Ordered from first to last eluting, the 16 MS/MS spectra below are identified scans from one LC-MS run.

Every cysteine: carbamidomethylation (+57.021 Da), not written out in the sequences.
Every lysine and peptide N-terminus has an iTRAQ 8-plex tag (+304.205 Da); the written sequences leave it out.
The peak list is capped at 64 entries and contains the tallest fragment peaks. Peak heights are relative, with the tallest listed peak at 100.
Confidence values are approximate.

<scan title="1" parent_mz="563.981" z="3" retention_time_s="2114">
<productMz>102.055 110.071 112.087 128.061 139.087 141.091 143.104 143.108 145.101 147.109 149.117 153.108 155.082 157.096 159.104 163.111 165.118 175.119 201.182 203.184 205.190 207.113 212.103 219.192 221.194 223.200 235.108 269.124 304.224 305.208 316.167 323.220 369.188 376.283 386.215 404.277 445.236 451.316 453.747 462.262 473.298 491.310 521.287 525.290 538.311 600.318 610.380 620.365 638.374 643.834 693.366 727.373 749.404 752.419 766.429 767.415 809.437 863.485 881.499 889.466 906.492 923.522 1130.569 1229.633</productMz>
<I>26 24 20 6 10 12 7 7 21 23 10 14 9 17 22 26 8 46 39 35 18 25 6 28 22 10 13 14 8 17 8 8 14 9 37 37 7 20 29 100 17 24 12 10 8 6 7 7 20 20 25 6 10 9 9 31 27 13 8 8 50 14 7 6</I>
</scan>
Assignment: VSFEPGNLRPNR
P(correct): 99%
Interpreted peaks:
102.055	imm(E)
112.087	imm(R-NH3)
155.082	internal-PG
175.119	y1
207.113	internal-SF-CO
212.103	internal-PN
235.108	internal-SF
269.124	internal-PGN
369.188	y3-NH3
376.283	a1
386.215	y3
404.277	b1
453.747	y8-NH3²⁺
462.262	y8²⁺
473.298	b2-H2O
491.310	b2
525.290	y4-NH3
538.311	internal-PGNLR
600.318	y10²⁺
610.380	a3
620.365	b3-H2O
638.374	b3
643.834	y11²⁺
749.404	b4-H2O
752.419	y6-NH3
767.415	b4
809.437	y7-NH3
906.492	y8-NH3
923.522	y8

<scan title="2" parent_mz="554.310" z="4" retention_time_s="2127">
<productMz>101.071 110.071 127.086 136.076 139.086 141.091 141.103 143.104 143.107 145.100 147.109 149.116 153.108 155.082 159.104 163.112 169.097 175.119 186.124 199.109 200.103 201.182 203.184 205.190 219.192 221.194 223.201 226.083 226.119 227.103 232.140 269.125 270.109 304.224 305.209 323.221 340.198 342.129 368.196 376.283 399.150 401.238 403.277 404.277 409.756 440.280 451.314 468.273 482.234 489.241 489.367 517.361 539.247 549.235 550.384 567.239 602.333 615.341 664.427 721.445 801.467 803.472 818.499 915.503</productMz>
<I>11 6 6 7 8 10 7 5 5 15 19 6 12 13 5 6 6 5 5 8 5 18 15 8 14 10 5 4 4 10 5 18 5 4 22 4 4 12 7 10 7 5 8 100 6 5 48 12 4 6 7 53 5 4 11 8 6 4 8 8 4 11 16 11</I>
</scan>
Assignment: VIPEDGPAAQNPGNVK
P(correct): 99%
Interpreted peaks:
101.071	imm(Q)
127.086	internal-GP-CO
141.103	internal-PA-CO
155.082	internal-GP
169.097	internal-PA
199.109	internal-PE-CO
200.103	internal-AQ
226.119	internal-GPA
227.103	internal-PE
269.125	internal-NPG
270.109	internal-DGP
305.209	cleaved tag
342.129	internal-PED
376.283	a1
399.150	internal-PEDG
401.238	y5-NH3²⁺
404.277	b1
409.756	y5²⁺
451.314	y1
482.234	internal-PAAQN
489.367	a2
517.361	b2
550.384	y2
567.239	internal-PEDGPA
664.427	y3
721.445	y4
801.467	y5-NH3
818.499	y5
915.503	b6

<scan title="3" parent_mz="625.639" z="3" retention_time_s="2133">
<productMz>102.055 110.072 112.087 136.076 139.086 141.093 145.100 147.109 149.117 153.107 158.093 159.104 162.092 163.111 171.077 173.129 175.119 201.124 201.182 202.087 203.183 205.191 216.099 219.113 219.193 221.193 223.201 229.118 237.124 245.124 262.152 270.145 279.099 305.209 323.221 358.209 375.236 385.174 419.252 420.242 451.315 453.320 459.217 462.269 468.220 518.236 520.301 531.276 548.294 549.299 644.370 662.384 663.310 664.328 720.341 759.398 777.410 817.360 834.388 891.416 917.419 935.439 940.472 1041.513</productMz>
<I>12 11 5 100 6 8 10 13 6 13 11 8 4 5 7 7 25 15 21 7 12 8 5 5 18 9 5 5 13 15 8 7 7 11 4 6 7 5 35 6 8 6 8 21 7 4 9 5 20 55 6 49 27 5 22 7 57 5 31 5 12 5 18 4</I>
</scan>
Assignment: NEDGNTYDLSSLSR
P(correct): 99%
Interpreted peaks:
102.055	imm(E)
112.087	imm(R-NH3)
136.076	imm(Y)
158.093	y1-NH3
173.129	internal-LS-CO
175.119	y1
201.124	internal-LS
216.099	internal-NT
229.118	internal-DL
245.124	y2-NH3
262.152	y2
279.099	internal-YD
358.209	y3-NH3
375.236	y3
419.252	b1
462.269	y4
520.301	a2
531.276	b2-NH3
548.294	b2
549.299	y5
644.370	y6-H2O
662.384	y6
720.341	b4
759.398	y7-H2O
777.410	y7
817.360	b5-NH3
834.388	b5
917.419	b6-H2O
935.439	b6
940.472	y8
1041.513	y9

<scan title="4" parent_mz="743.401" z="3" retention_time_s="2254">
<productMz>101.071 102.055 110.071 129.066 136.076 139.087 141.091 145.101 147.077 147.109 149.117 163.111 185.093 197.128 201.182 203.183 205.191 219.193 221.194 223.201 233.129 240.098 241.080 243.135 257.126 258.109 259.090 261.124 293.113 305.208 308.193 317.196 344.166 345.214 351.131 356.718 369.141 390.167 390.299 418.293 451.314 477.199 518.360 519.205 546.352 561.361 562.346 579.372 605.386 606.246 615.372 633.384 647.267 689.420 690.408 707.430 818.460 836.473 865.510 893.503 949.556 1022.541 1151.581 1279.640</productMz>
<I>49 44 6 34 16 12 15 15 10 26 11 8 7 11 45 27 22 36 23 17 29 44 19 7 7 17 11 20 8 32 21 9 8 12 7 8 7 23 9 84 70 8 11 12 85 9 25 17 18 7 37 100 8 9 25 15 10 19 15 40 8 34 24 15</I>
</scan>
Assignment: LQSPYEEQLEQQK
P(correct): 99%
Interpreted peaks:
101.071	imm(Q)
102.055	imm(E)
136.076	imm(Y)
185.093	internal-SP
233.129	internal-PY-CO
240.098	internal-EQ-H2O
241.080	internal-EE-H2O
258.109	internal-EQ
259.090	internal-EE
261.124	internal-PY
293.113	internal-YE
305.208	cleaved tag
390.299	a1
418.293	b1
451.314	y1
518.360	a2
519.205	internal-PYEE
546.352	b2
561.361	y2-H2O
562.346	y2-NH3
579.372	y2
605.386	a3
615.372	b3-H2O
633.384	b3
647.267	internal-PYEEQ
689.420	y3-H2O
690.408	y3-NH3
707.430	y3
818.460	y4-H2O
836.473	y4
893.503	b5
949.556	y5
1022.541	b6
1151.581	b7
1279.640	b8

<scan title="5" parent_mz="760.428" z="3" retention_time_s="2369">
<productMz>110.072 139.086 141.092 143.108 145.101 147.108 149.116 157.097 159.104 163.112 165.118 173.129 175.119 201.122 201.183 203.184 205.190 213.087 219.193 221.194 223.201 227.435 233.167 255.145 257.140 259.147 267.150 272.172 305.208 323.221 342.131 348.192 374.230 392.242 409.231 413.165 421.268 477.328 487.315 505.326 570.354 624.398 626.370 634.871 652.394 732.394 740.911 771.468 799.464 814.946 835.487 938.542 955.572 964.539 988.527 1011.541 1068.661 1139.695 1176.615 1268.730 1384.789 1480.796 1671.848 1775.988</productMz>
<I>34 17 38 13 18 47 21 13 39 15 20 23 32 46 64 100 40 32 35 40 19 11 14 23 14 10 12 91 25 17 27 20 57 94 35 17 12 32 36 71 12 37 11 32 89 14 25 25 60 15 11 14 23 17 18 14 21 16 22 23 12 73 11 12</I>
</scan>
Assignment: SLFFPDEAINKHPR
P(correct): 99%
Interpreted peaks:
110.072	imm(H)
175.119	y1
213.087	internal-PD
255.145	y2-NH3
272.172	y2
342.131	internal-PDE
392.242	b1
409.231	y3
413.165	internal-PDEA
421.268	y4²⁺
477.328	a2
487.315	b2-H2O
505.326	b2
570.354	y7²⁺
624.398	a3
626.370	y8-NH3²⁺
634.871	y8²⁺
652.394	b3
732.394	y10-NH3²⁺
740.911	y10²⁺
771.468	a4
799.464	b4
938.542	y5-NH3
955.572	y5
1011.541	b6
1068.661	y6
1139.695	y7
1268.730	y8
1480.796	y10

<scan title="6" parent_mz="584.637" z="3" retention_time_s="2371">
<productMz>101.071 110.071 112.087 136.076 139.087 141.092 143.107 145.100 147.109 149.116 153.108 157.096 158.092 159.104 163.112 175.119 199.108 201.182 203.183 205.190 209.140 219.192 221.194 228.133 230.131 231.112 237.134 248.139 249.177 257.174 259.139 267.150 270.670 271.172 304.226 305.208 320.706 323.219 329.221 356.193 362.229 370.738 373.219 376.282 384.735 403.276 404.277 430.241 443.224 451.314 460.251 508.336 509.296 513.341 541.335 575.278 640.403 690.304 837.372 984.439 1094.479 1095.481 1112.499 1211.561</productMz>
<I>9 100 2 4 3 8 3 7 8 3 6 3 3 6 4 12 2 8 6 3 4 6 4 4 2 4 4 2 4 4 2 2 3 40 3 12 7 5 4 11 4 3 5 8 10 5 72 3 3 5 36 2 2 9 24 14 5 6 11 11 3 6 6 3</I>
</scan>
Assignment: VHVQFFDDSPTR
P(correct): 99%
Interpreted peaks:
101.071	imm(Q)
110.071	imm(H)
112.087	imm(R-NH3)
158.092	y1-NH3
175.119	y1
199.108	internal-PT
209.140	internal-HV-CO
228.133	internal-VQ
237.134	internal-HV
259.139	y2-NH3
271.172	b2²⁺
320.706	b3²⁺
356.193	y3-NH3
373.219	y3
376.282	a1
384.735	b4²⁺
404.277	b1
443.224	y4-NH3
460.251	y4
513.341	a2
541.335	b2
575.278	y5
640.403	b3
690.304	y6
837.372	y7
984.439	y8
1094.479	y9-H2O
1095.481	y9-NH3
1112.499	y9
1211.561	y10

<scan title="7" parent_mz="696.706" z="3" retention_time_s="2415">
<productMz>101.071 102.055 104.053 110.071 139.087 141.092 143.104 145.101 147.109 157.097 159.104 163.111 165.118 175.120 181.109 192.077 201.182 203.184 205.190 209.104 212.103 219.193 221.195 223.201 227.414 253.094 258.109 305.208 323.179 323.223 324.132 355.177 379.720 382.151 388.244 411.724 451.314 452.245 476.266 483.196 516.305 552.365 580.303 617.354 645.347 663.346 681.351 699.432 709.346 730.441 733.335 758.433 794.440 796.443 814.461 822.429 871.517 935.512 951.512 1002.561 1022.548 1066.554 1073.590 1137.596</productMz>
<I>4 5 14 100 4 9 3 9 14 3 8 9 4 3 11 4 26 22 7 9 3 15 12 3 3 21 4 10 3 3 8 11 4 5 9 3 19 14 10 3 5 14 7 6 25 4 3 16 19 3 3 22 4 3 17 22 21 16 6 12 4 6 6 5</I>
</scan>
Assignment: M[+15.9949]QELLMAHDFTK
P(correct): 99%
Interpreted peaks:
101.071	imm(Q)
102.055	imm(E)
104.053	imm(M)
110.071	imm(H)
181.109	internal-AH-CO
209.104	internal-AH
253.094	internal-HD
258.109	internal-QE
305.208	cleaved tag
451.314	y1
452.245	b1
476.266	y5²⁺
516.305	b2-CH4SO
552.365	y2
580.303	b2
645.347	b3-CH4SO
681.351	a3
699.432	y3
709.346	b3
758.433	b4-CH4SO
794.440	a4
796.443	y4-H2O
814.461	y4
822.429	b4
871.517	b5-CH4SO
935.512	b5
951.512	y5
1002.561	b6-CH4SO
1022.548	y6
1066.554	b6
1073.590	b7-CH4SO
1137.596	b7

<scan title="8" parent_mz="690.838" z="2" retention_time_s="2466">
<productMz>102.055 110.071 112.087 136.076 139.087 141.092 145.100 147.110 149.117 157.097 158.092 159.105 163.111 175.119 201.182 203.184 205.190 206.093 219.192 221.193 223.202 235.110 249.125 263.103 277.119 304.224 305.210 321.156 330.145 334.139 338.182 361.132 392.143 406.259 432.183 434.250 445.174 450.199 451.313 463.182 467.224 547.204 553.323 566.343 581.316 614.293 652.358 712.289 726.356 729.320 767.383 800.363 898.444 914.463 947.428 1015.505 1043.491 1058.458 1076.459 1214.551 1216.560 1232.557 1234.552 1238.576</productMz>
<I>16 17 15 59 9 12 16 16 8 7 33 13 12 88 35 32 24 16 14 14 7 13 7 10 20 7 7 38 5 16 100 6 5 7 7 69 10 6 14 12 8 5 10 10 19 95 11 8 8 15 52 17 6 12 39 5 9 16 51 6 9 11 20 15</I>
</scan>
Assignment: EFADFEYR
P(correct): 99%
Interpreted peaks:
102.055	imm(E)
112.087	imm(R-NH3)
136.076	imm(Y)
158.092	y1-NH3
175.119	y1
235.110	internal-DF-CO
249.125	internal-FE-CO
263.103	internal-DF
277.119	internal-FE
305.210	cleaved tag
321.156	y2-NH3
334.139	internal-FAD
338.182	y2
392.143	internal-DFE
406.259	a1
434.250	b1
450.199	y3-NH3
463.182	internal-ADFE
467.224	y3
553.323	a2
581.316	b2
614.293	y4
652.358	b3
712.289	y5-NH3
729.320	y5
767.383	b4
800.363	y6
914.463	b5
947.428	y7
1015.505	a6
1043.491	b6

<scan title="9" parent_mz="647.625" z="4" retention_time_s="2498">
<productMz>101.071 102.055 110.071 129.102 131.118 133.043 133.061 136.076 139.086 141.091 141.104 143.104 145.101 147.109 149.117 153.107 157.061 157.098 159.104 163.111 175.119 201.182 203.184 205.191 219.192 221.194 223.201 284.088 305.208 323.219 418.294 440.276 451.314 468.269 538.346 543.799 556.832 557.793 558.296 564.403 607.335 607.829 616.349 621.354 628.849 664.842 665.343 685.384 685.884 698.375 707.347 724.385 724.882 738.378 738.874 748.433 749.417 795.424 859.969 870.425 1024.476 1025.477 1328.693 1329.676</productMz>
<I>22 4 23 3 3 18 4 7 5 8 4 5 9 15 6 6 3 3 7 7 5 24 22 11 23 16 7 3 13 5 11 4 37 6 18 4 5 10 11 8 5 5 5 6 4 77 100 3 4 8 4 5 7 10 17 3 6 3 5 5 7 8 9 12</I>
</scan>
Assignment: LM[+15.9949]DKEQQVADLQLK
P(correct): 90%
Interpreted peaks:
101.071	imm(Q)
102.055	imm(E)
418.294	b1
451.314	y1
556.832	b4²⁺
564.403	y2
621.354	b5²⁺
685.384	b6²⁺
685.884	b6²⁺ 13C
749.417	b7²⁺

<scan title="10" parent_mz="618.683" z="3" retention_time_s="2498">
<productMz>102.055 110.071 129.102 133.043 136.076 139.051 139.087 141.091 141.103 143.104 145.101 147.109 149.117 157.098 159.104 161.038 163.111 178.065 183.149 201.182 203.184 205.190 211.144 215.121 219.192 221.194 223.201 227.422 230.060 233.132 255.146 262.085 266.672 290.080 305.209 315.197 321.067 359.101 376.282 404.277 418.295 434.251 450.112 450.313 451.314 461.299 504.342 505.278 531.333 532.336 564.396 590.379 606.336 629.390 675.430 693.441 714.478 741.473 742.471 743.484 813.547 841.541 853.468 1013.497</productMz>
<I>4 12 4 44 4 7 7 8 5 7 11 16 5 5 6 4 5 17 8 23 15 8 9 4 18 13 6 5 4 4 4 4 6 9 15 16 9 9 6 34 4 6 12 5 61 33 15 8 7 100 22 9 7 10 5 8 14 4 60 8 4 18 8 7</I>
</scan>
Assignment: VGAPLVCCEIK
P(correct): 99%
Interpreted peaks:
102.055	imm(E)
133.043	imm(C(cam))
183.149	internal-PL-CO
211.144	internal-PL
262.085	internal-CE-CO
290.080	internal-CE
305.209	cleaved tag
321.067	internal-CC
376.282	a1
404.277	b1
450.112	internal-CCE
451.314	y1
461.299	b2
504.342	a3
532.336	b3
564.396	y2
629.390	b4
675.430	y3-H2O
693.441	y3
714.478	a5
742.471	b5
813.547	a6
841.541	b6
853.468	y4
1013.497	y5

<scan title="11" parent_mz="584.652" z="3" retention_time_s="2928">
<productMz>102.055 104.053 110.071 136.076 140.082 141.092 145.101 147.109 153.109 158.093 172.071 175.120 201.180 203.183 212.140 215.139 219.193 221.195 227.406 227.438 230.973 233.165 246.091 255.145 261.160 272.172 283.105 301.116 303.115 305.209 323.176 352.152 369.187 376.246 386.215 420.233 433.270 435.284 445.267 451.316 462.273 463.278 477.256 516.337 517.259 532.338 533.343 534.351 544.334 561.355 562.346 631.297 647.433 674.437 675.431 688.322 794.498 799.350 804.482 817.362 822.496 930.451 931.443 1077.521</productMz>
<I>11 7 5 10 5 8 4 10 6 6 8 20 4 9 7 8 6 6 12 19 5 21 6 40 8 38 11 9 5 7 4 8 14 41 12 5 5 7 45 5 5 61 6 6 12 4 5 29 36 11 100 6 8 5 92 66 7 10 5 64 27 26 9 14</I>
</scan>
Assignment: ASVLFIEGNMNPR
P(correct): 99%
Interpreted peaks:
102.055	imm(E)
104.053	imm(M)
158.093	y1-NH3
172.071	internal-GN
175.120	y1
233.165	internal-LF-CO
246.091	internal-NM
255.145	y2-NH3
261.160	internal-LF
272.172	y2
283.105	internal-EGN-H2O
301.116	internal-EGN
369.187	y3-NH3
376.246	b1
386.215	y3
435.284	a2
445.267	b2-H2O
463.278	b2
517.259	y4
534.351	a3
544.334	b3-H2O
562.346	b3
631.297	y5
675.431	b4
688.322	y6
799.350	y7-H2O
804.482	b5-H2O
817.362	y7
822.496	b5
930.451	y8
1077.521	y9

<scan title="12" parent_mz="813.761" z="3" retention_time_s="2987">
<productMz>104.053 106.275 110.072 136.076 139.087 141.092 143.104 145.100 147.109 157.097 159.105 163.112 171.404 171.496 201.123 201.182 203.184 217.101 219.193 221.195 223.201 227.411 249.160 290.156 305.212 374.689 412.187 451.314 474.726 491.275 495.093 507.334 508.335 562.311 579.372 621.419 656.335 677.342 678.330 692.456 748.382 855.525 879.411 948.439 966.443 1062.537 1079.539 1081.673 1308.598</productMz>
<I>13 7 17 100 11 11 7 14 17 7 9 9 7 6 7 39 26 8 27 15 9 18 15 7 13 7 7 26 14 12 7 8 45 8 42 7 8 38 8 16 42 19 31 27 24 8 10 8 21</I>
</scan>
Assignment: GEADAMSLDGGYLYIAGK
P(correct): 99%
Interpreted peaks:
104.053	imm(M)
136.076	imm(Y)
201.123	internal-SL
305.212	cleaved tag
451.314	y1
491.275	b2
508.335	y2
562.311	b3
579.372	y3
677.342	b4
692.456	y4
748.382	b5
855.525	y5
879.411	b6
948.439	b7-H2O
966.443	b7
1079.539	b8
1308.598	b11

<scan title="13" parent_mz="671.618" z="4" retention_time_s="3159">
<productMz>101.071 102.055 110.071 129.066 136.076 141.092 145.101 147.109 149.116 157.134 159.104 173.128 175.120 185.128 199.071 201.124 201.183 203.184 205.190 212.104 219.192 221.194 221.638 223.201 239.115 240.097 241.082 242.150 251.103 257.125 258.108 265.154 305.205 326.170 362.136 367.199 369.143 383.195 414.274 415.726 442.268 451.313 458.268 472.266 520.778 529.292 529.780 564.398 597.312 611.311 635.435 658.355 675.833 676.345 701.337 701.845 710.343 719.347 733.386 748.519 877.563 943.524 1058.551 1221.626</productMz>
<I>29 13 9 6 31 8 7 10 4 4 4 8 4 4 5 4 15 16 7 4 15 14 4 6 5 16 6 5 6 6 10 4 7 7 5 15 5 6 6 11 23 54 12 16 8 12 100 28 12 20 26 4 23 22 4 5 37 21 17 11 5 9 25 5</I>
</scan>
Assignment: HSFGPLDYESLQQELALK
P(correct): 99%
Interpreted peaks:
101.071	imm(Q)
102.055	imm(E)
110.071	imm(H)
136.076	imm(Y)
157.134	internal-LA-CO
173.128	internal-SL-CO
185.128	internal-LA
201.124	internal-SL
221.638	b1²⁺
240.097	internal-QE-H2O
242.150	internal-LQ
257.125	internal-QQ
258.108	internal-QE
265.154	b2²⁺
326.170	internal-PLD
367.199	b4²⁺
414.274	a1
415.726	b5²⁺
442.268	b1
451.313	y1
472.266	b6²⁺
520.778	b7-H2O²⁺
529.780	b7²⁺
564.398	y2
611.311	b8²⁺
635.435	y3
658.355	b3-H2O
675.833	b9²⁺
710.343	b10-H2O²⁺
719.347	b10²⁺
733.386	b4
748.519	y4
877.563	y5
943.524	b6
1058.551	b7
1221.626	b8

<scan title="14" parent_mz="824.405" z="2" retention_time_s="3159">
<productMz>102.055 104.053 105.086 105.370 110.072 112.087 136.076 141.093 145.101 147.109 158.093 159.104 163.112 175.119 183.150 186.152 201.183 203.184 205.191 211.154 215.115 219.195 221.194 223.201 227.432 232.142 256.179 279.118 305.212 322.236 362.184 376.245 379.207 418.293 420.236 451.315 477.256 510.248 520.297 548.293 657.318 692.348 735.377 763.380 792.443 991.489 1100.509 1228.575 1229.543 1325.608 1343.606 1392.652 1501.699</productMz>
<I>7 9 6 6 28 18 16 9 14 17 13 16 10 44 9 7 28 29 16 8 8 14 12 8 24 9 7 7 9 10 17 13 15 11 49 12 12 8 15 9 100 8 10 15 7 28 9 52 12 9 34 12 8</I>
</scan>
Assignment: DGASGALDFMFGR
P(correct): 99%
Interpreted peaks:
104.053	imm(M)
112.087	imm(R-NH3)
158.093	y1-NH3
175.119	y1
215.115	y2-NH3
232.142	y2
305.212	cleaved tag
362.184	y3-NH3
379.207	y3
420.236	b1
477.256	b2
510.248	y4
520.297	a3
548.293	b3
657.318	y5
692.348	b5
763.380	b6
991.489	b8
1100.509	y10
1228.575	y12

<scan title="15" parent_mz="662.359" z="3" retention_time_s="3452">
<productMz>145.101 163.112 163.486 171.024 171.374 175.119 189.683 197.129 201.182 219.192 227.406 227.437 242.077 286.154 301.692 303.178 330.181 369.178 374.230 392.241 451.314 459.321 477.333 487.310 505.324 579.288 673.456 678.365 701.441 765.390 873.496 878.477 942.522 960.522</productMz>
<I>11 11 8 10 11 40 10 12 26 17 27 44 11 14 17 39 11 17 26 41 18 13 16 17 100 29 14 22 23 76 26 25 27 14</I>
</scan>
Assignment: SLPVGDSFLSVFEQR
P(correct): 99%
Interpreted peaks:
175.119	y1
197.129	internal-PV
286.154	y2-NH3
303.178	y2
369.178	internal-PVGD
392.241	b1
477.333	a2
487.310	b2-H2O
505.324	b2
579.288	y4
673.456	a4
678.365	y5
701.441	b4
765.390	y6
873.496	b6
878.477	y7
942.522	b7-H2O
960.522	b7

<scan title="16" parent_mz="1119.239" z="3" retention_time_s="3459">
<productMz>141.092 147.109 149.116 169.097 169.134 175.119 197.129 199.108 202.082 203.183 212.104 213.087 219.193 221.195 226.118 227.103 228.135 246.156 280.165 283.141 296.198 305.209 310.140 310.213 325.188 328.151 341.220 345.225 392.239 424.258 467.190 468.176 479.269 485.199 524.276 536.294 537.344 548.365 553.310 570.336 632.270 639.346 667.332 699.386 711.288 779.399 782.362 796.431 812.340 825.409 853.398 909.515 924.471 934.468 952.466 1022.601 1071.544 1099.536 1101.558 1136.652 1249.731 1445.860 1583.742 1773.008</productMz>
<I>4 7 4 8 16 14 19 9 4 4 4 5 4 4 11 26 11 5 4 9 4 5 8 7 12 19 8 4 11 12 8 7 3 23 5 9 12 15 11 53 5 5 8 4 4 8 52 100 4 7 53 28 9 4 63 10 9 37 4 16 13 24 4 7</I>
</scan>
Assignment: SSGMDAVFPANSDPETPVLNLLPEPQVAR
P(correct): 99%
Interpreted peaks:
169.097	internal-PA
169.134	internal-PV-CO
175.119	y1
197.129	internal-PV
199.108	internal-TP
202.082	internal-NS
213.087	internal-DP
226.118	internal-PQ
227.103	internal-PE
228.135	internal-LN
246.156	y2
283.141	internal-PAN
310.140	internal-PET-H2O
310.213	internal-PVL
325.188	internal-PQV
328.151	internal-PET
341.220	internal-LNL
345.225	y3
392.239	b1
424.258	internal-PVLN
479.269	b2
485.199	internal-PANSD
536.294	b3
537.344	internal-PVLNL
553.310	y5-NH3
570.336	y5
639.346	a4
667.332	b4
699.386	y6
779.399	y7-NH3
782.362	b5
796.431	y7
825.409	a6
853.398	b6
909.515	y8
924.471	a7
934.468	b7-H2O
952.466	b7
1022.601	y9
1071.544	y20-H2O²⁺
1099.536	b8
1136.652	y10
1249.731	y11
1445.860	y13
1583.742	b13
1773.008	y16

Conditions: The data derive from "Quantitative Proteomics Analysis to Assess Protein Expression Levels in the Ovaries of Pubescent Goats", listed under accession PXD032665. The sample was prepared from Capra hircus. Protease for the digest: trypsin. Spectrometer: Q Exactive HF.